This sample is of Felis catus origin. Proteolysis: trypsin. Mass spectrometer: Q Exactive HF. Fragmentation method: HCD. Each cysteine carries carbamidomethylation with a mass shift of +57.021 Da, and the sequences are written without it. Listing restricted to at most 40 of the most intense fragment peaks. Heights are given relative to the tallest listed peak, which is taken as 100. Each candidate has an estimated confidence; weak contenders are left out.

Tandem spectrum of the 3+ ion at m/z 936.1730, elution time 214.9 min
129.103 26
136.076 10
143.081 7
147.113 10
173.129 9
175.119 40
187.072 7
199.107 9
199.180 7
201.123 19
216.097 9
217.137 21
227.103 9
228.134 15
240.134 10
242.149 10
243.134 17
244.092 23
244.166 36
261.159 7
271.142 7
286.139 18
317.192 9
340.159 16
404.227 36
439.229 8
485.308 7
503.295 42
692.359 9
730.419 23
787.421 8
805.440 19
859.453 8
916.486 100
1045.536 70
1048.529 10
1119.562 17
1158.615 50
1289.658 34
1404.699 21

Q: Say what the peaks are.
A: y1 +R (175.119), y3 +AA (317.192), y4 +S (404.227), y5 +V (503.295), y7 +NI (730.419), y8 +E (859.453), y9 +G (916.486), y10 +E (1045.536), y11 +L (1158.615), y12 +M (1289.658), b6 (692.359), b7 +I (805.440), b9 +QD (1048.529), b10 +A (1119.562), b13 +LDG (1404.699), b7-H2O (787.421), AA internal (143.081), SL-CO internal (173.129), DA internal (187.072), SL internal (201.123), QD-CO internal (216.097), NI internal (228.134), IQ internal (242.149), LE internal (243.134), QD internal (244.092), LDG internal (286.139)

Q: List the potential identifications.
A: KTFDSLIQDALDGLMLEGENIVSAAR
ID confidence: 90%

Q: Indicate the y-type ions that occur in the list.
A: y1, y3, y4, y5, y7, y8, y9, y10, y11 and y12.

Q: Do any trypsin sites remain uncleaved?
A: It contains 1, located after K1.